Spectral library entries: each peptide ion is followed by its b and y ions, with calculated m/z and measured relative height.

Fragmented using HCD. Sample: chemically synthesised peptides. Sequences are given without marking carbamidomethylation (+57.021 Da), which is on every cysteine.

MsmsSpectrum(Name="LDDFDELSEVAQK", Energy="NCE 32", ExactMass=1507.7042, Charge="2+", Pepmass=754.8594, mz=[147.11, 229.12, 275.17, 344.15, 346.21, 445.28, 491.21, 574.32, 606.24, 661.35, 735.28, 774.44, 848.37, 903.48, 935.40, 1018.51, 1064.44, 1165.57, 1280.60, 1395.63], i=[0.18, 0.53, 0.21, 1.00, 0.65, 0.39, 0.05, 0.18, 0.10, 0.79, 0.11, 0.51, 0.02, 0.39, 0.04, 0.62, 0.01, 0.20, 0.24, 0.17], ion=["y1", "b2", "y2", "b3", "y3", "y4", "b4", "y5", "b5", "y6", "b6", "y7", "b7", "y8", "b8", "y9", "b9", "y10", "y11", "y12"])

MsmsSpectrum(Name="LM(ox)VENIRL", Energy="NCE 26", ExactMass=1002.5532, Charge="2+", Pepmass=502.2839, mz=[132.10, 261.13, 288.20, 360.20, 401.29, 436.74, 445.74, 489.24, 515.33, 644.37, 743.44, 890.48], i=[0.05, 0.39, 0.06, 0.07, 0.03, 0.06, 0.19, 0.02, 0.10, 0.29, 1.00, 0.12], ion=["y1", "b2", "y2", "b3", "y3", "b7++", "y7++", "b4", "y4", "y5", "y6", "y7"])

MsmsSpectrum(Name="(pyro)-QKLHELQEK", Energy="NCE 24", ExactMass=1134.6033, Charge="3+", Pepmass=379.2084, mz=[147.11, 240.13, 245.64, 259.15, 276.16, 310.16, 323.67, 353.22, 366.71, 392.20, 404.21, 430.73, 448.75, 490.28, 495.26, 517.30, 619.32, 646.34, 732.40, 783.40, 860.46], i=[0.60, 0.37, 1.00, 0.05, 0.30, 0.76, 0.06, 0.25, 0.27, 0.61, 0.35, 0.28, 0.85, 0.75, 0.39, 0.75, 0.31, 0.75, 0.16, 0.05, 0.14], ion=["y1", "b2", "b4++", "y4++", "y2", "b5++", "y5++", "b3", "b6++", "y6++", "y3", "b7++", "y7++", "b4", "b8++", "y4", "b5", "y5", "b6", "y6", "b7"])

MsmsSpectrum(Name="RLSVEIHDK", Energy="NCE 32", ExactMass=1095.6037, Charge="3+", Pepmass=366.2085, mz=[147.11, 200.10, 256.64, 262.14, 270.19, 357.22, 399.20, 418.24, 456.29, 475.76, 512.28, 585.34, 641.33, 698.42], i=[0.16, 0.13, 0.08, 0.33, 0.31, 1.00, 0.65, 0.02, 0.53, 0.02, 0.19, 0.61, 0.13, 0.09], ion=["y1", "y3++", "y4++", "y2", "b2", "b3", "y3", "b7++", "b4", "b8++", "y4", "b5", "y5", "b6"])

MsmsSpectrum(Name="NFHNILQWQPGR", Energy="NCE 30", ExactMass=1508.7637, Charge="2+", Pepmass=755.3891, mz=[175.12, 232.14, 329.19, 399.18, 457.25, 513.22, 624.83, 626.30, 643.33, 698.37, 739.39, 771.39, 867.45, 884.47, 997.56, 1053.53, 1111.60, 1181.59, 1248.66], i=[0.11, 0.02, 0.57, 0.32, 0.17, 0.39, 0.72, 0.24, 0.32, 0.09, 0.12, 0.42, 0.11, 0.87, 0.50, 0.06, 1.00, 0.07, 0.20], ion=["y1", "y2", "y3", "b3", "y4", "b4", "y10++", "b5", "y5", "y11++", "b6", "y6", "b7", "y7", "y8", "b8", "y9", "b9", "y10"])

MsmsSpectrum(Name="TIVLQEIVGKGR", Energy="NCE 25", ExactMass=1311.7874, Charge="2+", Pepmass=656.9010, mz=[175.12, 215.14, 232.14, 314.21, 315.21, 360.24, 417.26, 427.29, 443.76, 500.30, 516.33, 541.33, 549.84, 555.35, 606.38, 629.41, 684.39, 758.45, 797.48, 886.51, 896.55, 953.57, 999.59, 1098.66], i=[0.03, 0.56, 0.15, 0.47, 0.05, 0.05, 0.29, 0.14, 0.06, 0.42, 0.24, 0.03, 1.00, 0.07, 0.06, 0.26, 0.13, 0.41, 0.08, 0.58, 0.03, 0.02, 0.50, 0.40], ion=["y1", "b2", "y2", "b3", "y6++", "y3", "y4", "b4", "y8++", "y9++", "y5", "b10++", "y10++", "b5", "y11++", "y6", "b6", "y7", "b7", "y8", "b8", "b9", "y9", "y10"])

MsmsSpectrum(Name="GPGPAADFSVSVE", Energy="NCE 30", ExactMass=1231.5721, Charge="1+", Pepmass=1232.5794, mz=[155.08, 212.10, 309.16, 380.19, 433.23, 451.23, 520.26, 566.26, 667.33, 713.33, 782.36, 800.36, 899.43, 986.46, 1021.48, 1085.53, 1175.56], i=[0.20, 0.14, 0.20, 0.72, 0.58, 0.80, 0.32, 1.00, 0.09, 0.70, 0.51, 0.36, 0.57, 0.22, 0.13, 0.23, 0.11], ion=["b2", "b3", "b4", "b5", "y4", "b6", "y5", "b7", "y6", "b8", "y7", "b9", "b10", "b11", "y10", "b12", "y12"])

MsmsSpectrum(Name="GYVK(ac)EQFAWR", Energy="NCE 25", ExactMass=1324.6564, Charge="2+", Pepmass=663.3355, mz=[175.12, 221.09, 320.16, 361.20, 432.24, 490.27, 503.76, 553.29, 579.30, 619.31, 634.82, 707.36, 747.37, 836.40, 894.44, 965.47, 1006.51, 1105.58, 1151.55], i=[0.21, 0.39, 0.23, 0.33, 0.30, 0.24, 0.44, 0.98, 0.34, 0.14, 0.05, 0.45, 0.09, 1.00, 0.09, 0.13, 0.91, 0.26, 0.09], ion=["y1", "b2", "b3", "y2", "y3", "b4", "y7++", "y8++", "y4", "b5", "y9++", "y5", "b6", "y6", "b7", "b8", "y7", "y8", "b9"])

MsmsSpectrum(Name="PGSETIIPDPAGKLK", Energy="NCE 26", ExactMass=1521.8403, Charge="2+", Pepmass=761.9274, mz=[147.11, 155.08, 242.11, 260.20, 371.16, 388.29, 445.31, 472.20, 585.29, 613.40, 641.37, 684.89, 688.87, 698.37, 713.40, 728.43, 795.42, 825.48, 910.45, 938.57, 1051.65, 1078.54, 1135.56, 1152.70, 1281.74, 1368.77, 1376.74, 1425.79], i=[0.03, 0.04, 0.06, 0.05, 0.23, 0.01, 0.03, 0.14, 0.36, 0.64, 0.01, 0.05, 0.06, 0.51, 0.05, 0.03, 0.02, 1.00, 0.22, 0.42, 0.13, 0.02, 0.01, 0.12, 0.02, 0.01, 0.01, 0.03], ion=["y1", "b2", "b3", "y2", "b4", "y3", "y4", "b5", "b6", "y6", "y12++", "y13++", "b14++", "b7", "y14++", "y7", "b8", "y8", "b9", "y9", "y10", "b11", "b12", "y11", "y12", "y13", "b14", "y14"])

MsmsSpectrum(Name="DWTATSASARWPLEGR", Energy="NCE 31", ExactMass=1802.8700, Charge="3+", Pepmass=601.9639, mz=[175.12, 232.14, 302.11, 403.16, 457.25, 492.77, 536.29, 571.32, 571.81, 615.32, 665.85, 701.37, 751.89, 757.40], i=[0.02, 0.11, 0.17, 0.04, 0.01, 0.01, 0.04, 0.05, 0.08, 0.17, 0.35, 0.42, 1.00, 0.05], ion=["y1", "y2", "b2", "b3", "y7++", "y8++", "y9++", "y5", "y10++", "y11++", "y12++", "y13++", "y14++", "y6"])

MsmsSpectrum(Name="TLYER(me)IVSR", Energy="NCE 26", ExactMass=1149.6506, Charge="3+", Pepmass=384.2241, mz=[175.12, 215.14, 322.71, 387.24, 468.77, 474.30, 525.31], i=[0.02, 0.03, 0.03, 0.05, 1.00, 0.02, 0.19], ion=["y1", "b2", "y5++", "y6++", "y7++", "y4", "y8++"])